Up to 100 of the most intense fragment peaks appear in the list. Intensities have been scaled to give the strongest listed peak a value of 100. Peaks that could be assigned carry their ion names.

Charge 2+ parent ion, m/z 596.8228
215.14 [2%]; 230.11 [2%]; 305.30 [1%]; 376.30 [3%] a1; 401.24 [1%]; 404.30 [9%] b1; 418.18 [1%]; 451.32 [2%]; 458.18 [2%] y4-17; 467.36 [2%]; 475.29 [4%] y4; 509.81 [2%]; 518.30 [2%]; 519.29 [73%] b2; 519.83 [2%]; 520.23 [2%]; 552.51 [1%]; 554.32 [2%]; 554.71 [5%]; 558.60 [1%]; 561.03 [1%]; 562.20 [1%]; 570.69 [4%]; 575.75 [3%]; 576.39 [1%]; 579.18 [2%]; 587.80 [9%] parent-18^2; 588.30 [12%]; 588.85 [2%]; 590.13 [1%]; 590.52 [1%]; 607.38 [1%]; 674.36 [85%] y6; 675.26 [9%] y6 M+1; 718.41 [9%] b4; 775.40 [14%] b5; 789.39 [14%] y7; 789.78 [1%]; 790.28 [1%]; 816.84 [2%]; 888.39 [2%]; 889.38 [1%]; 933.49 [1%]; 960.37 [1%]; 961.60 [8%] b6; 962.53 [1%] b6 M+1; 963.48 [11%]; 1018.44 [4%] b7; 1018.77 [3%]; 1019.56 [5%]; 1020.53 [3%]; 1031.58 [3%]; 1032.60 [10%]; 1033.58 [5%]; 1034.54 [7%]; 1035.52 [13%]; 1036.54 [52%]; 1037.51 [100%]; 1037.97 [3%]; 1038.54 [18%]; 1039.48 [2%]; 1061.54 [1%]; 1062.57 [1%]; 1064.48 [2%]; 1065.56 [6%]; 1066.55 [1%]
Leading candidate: [+304.2071]-VDAQGWGR [very high, 99%]
PTMs: a TMTpro tag on the N-terminus
Molecular formula: C46[13C]7H82N14[15N]2O15
Precursor mass error: -0.9 ppm
Explained intensity: 44%
Cleavages seen: 6 of 7
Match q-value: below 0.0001
Source protein: Putative serine protease (KY5_1493, A0A291Q463)
Position in protein: 402-409
Organism: Streptomyces formicae

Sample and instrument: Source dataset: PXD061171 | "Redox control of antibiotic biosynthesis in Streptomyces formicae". The analysed material came from Streptomyces formicae. The sample: material: whole-cell biomass; medium: SFM agar; time: 5 days growth. The protease here was trypsin. How were the spectra acquired? On Orbitrap Eclipse, using CID. Fragments were measured at unit resolution, so match them within 0.5 m/z.